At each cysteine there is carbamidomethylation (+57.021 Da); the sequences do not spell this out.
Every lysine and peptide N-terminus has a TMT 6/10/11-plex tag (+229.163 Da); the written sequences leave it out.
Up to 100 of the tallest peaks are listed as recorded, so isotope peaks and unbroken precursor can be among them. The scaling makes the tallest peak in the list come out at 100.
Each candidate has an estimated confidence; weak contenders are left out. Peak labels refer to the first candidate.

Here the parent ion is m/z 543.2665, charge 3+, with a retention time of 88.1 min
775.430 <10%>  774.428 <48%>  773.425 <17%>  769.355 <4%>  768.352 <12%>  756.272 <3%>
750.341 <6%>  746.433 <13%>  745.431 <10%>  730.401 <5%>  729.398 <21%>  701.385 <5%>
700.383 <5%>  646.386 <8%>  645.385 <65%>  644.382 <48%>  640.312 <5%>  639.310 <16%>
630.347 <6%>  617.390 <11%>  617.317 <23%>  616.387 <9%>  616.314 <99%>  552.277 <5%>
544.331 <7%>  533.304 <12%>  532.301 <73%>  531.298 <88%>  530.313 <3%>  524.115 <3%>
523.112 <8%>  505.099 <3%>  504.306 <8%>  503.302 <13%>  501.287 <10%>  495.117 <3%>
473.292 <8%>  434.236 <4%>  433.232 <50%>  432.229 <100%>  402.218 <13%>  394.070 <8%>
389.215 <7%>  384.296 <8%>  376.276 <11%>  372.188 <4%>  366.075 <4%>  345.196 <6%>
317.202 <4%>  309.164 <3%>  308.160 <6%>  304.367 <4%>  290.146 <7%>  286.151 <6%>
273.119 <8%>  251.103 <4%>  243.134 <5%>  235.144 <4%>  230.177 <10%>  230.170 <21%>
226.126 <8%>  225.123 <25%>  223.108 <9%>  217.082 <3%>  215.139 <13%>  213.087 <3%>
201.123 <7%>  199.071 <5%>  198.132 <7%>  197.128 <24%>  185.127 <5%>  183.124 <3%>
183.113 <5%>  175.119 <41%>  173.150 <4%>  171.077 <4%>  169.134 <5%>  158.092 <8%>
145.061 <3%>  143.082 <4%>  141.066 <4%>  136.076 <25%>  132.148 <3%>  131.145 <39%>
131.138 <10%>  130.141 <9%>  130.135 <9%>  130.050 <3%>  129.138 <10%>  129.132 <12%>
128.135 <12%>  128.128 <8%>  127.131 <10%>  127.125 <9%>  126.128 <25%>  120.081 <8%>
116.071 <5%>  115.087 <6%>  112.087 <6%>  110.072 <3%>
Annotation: 175.119 y1; 290.146 y2; 389.215 y3; 552.277 y4; 639.310 y5; 768.352 y6; 345.196 b1; 402.218 b2; 501.287 b3; 616.314 b4; 729.398 b5; 158.092 y1-NH3; 273.119 y2-NH3; 372.188 y3-NH3; 750.341 y6-H2O; 317.202 a1; 473.292 a3; 112.087 R-NH3 immonium; 136.076 Y immonium; 230.170 tag ion; 126.128 reporter ion; 127.125 reporter ion; 127.131 reporter ion; 128.128 reporter ion; 128.135 reporter ion; 129.132 reporter ion; 129.138 reporter ion; 130.135 reporter ion; 130.141 reporter ion; 131.138 reporter ion; 131.145 reporter ion; 132.148 reporter ion+i; 617.317 b4+i; 640.312 y5+i; 730.401 b5+i; 769.355 y6+i
Assignment: DGVDLMESYVDR (0.99)
Monoisotopic mass: 1626.7762 Da
Bonds covered: 11 of 11
Protein: GATOR2 complex protein MIOS (MIOS, Q9NXC5)
Species: Homo sapiens
Precursor neutral mass: 1626.778 Da
Residues the ladder does not order: none

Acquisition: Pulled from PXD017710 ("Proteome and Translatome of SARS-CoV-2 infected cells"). Derived from Homo sapiens. Sample conditions: run type: fraction series; material: cells; fraction: 1. Proteins were subjected to digestion with trypsin. MS instrument: Q Exactive HF | fragmentation: HCD.